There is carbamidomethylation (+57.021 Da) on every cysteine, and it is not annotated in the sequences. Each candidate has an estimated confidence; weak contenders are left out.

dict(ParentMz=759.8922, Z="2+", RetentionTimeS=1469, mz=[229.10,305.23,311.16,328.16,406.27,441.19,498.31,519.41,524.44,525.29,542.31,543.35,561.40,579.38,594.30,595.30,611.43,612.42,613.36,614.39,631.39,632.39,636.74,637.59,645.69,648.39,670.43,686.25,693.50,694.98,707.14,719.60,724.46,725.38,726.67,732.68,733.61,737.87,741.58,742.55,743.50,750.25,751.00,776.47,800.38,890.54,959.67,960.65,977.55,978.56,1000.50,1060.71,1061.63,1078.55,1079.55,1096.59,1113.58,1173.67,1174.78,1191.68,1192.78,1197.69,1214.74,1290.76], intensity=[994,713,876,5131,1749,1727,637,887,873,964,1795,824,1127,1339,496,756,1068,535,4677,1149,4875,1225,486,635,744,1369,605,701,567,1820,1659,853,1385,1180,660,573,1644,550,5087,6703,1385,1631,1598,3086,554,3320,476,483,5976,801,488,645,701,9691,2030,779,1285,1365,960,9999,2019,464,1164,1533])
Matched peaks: y3 = 305.23 | y4 = 406.27 | y5 = 519.41 | y6 = 648.39 | y8 = 776.47 | y9 = 890.54 | y10 = 977.55 | y11 = 1078.55 | y12 = 1191.68 | y13 = 1290.76 | b2 = 229.10 | b3 = 328.16 | b4 = 441.19 | b5 = 542.31 | b8 = 800.38 | b10 = 1000.50 | b11 = 1113.58 | b12 = 1214.74 | y6-NH3 = 631.39 | y10-H2O = 959.67 | y10-NH3 = 960.65 | y11-H2O = 1060.71 | y11-NH3 = 1061.63 | y12-H2O = 1173.67 | b3-NH3 = 311.16 | b5-H2O = 524.44 | b5-NH3 = 525.29 | b6-H2O = 611.43 | b11-NH3 = 1096.59 | b12-NH3 = 1197.69 | parent-H2O++ = 751.00 | b5 isotope = 543.35 | y6-NH3 isotope = 632.39 | y10 isotope = 978.56 | y11 isotope = 1079.55 | y12-H2O isotope = 1174.78 | y12 isotope = 1192.78
Candidate sequences:
1) NNVLTSNGAEITGTK, probability 0.99
PTMs: none | Calculated mass: 1517.7686 Da | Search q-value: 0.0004 | Protein: Small ribosomal subunit protein bS6 (rpsF, P21468) | Organism: Bacillus subtilis | Neutral mass: 1517.770 Da | Cleavage: one end was not made by the enzyme | Residues the ladder does not order: G13-K15

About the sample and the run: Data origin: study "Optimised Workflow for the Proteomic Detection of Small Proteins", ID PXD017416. The biological source of the sample is Bacillus subtilis subsp. subtilis str. 168. Experimental condition: strain: 168 trp+; material: cells (intracellular proteins); extract: Lys-C digest; method: LTQ Orbitrap Elite, CID. Fragmentation mode: CID. Expect fragment mass errors of up to 0.5 m/z.